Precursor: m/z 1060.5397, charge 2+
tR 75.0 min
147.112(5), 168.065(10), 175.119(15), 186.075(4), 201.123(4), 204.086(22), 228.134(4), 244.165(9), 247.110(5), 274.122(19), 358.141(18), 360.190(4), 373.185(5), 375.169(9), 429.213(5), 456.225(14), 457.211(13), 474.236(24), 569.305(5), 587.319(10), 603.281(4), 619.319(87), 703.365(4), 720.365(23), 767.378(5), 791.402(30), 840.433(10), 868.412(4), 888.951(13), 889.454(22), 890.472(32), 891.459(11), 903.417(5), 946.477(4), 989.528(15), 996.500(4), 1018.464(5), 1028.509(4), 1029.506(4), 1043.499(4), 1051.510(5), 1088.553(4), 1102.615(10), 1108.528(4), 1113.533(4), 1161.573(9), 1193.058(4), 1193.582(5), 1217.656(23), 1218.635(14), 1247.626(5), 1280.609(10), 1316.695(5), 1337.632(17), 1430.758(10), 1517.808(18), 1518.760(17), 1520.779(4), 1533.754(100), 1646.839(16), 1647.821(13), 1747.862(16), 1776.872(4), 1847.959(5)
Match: LC(cam)VTESNVDLVVATPPYSR (confidence 0.99)
Modified residues: carbamidomethylation on C2
Formula: C92H150N24O31S
Calculated monoisotopic mass: 2119.0620 Da
Error: +1.4 ppm
Matched intensity: 47%
Cleavages seen: 14 of 18
Measured neutral mass: 2119.065 Da
Order not fixed by the main ion series: L1-C2, P15-S18
Labelled peaks:
y1: 175.119
y5: 619.319
y6: 720.365
y7: 791.402
y8: 890.472
y9: 989.528
y10: 1102.615
y11: 1217.656
y12: 1316.695
y13: 1430.758
y14: 1517.808
y15: 1646.839
y16: 1747.862
b2: 274.122
b3: 373.185
b4: 474.236
b5: 603.281
b8: 903.417
b9: 1018.464
b4-H2O: 456.225
b10-H2O: 1113.533
internal VT: 201.123

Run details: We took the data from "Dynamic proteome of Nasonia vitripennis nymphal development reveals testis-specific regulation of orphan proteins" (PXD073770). Sample source (organism): Nasonia vitripennis. The digesting enzyme was trypsin. The experiment used Q Exactive HF as its mass spectrometer.